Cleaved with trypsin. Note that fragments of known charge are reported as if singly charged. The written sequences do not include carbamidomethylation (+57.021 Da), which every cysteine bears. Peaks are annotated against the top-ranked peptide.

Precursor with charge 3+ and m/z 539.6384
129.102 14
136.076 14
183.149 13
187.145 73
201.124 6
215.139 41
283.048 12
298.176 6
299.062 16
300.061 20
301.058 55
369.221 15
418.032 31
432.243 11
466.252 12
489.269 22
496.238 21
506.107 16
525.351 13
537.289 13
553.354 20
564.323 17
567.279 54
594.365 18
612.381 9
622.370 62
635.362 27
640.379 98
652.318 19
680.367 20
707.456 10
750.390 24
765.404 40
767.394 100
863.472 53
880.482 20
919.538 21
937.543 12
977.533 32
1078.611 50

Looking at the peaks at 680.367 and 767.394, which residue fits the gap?
The separation is 87.027, consistent with serine (S) at residue mass 87.032.

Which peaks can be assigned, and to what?
ion	m/z
y1-H2O	129.102
imm. Y	136.076
int LS	201.124
int SPL	298.176
b7²⁺	369.221
y9²⁺	489.269
y4	496.238
a5	525.351
b5	553.354
y5	567.279
a6	612.381
b6-H2O	622.370
b6	640.379
y6	680.367
y7	767.394
y8	880.482
b9-H2O	919.538
b9	937.543
y9	977.533

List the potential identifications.
IRPSVSPLSLAGYEK (high, 99%)

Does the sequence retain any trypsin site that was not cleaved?
Count: 0.

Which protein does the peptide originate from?
Spastin (LOC113498661, A0A7E5W216, Trichoplusia ni), residues 646 to 660.

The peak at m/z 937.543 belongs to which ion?
The signal at m/z 937.543 is annotated b9: the first 9 residues (IRPSVSPLS), charge 1+.